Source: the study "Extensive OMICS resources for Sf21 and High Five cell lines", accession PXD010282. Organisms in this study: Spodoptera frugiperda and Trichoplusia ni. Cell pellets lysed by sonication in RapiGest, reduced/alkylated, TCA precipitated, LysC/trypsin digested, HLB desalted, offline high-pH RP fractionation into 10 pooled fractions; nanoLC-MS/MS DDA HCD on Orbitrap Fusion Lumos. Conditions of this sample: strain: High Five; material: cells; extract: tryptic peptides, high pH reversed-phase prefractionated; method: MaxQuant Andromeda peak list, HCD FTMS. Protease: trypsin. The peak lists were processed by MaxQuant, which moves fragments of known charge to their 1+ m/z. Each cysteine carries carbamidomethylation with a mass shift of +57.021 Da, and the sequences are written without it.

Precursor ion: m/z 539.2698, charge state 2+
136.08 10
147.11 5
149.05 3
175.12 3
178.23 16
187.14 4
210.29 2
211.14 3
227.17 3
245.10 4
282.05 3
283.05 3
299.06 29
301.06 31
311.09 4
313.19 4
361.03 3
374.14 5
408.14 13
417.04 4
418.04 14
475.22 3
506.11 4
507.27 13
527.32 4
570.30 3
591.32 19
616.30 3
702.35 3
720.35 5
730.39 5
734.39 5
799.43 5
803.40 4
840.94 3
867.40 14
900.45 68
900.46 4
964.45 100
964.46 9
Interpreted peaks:
y1+	147.11
y5+	591.32
y6+	720.35
y7+	867.40
y8+	964.45
b2+	211.14
y5-CH4SO+	527.32
y6-H2O+	702.35
y7-CH4SO+	803.40
y8-CH4SO+	900.45
parent-CH4SO++	507.27
int. PM(ox)E	374.14
Ranked matches:
* LPM(ox)EPLSM(ox)K (secure)
Mods: oxidation on M3 and oxidation on M8
Monoisotopic mass: 1076.5246 Da
Explained intensity: 55%
Neutral mass: 1076.525 Da
Order not shown by the fragments: P5-M8